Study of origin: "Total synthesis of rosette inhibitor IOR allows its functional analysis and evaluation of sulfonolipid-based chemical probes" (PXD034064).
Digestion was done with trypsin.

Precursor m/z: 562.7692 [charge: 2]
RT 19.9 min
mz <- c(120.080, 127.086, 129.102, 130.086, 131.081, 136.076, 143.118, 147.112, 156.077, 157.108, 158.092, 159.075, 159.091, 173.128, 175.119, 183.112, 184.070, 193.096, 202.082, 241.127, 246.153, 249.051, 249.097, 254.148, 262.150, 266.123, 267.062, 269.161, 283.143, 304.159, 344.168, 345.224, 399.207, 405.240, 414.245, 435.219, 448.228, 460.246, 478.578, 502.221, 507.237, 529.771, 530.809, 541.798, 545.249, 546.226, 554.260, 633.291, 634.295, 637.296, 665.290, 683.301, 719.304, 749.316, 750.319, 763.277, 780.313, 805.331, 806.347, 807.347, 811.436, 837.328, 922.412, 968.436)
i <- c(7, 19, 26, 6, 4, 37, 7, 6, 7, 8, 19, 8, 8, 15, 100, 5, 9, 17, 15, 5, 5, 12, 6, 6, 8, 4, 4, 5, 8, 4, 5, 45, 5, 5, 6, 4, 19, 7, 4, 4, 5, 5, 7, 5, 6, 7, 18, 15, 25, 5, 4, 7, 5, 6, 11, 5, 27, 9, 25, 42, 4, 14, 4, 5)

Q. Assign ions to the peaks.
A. imm Y = 136.076, y1-H2O = 157.108, y1-NH3 = 158.092, y1 = 175.119, y3 = 345.224, y4 = 460.246, b4 = 502.221, precursor-NH3^2 = 554.260, a5 = 637.296, b5 = 665.290, b6-NH3 = 763.277, b6 = 780.313, b7 = 837.328, y8 = 968.436

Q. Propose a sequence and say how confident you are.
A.
* REESYDGIR (confident, 99%)

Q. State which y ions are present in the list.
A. y1, y3, y4 and y8.

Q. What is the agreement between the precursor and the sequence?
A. Theoretical m/z 562.7702; mass error -1.7 ppm.

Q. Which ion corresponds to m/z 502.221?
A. The signal at m/z 502.221 corresponds to b4, namely the first 4 residues (REES), charge 1+.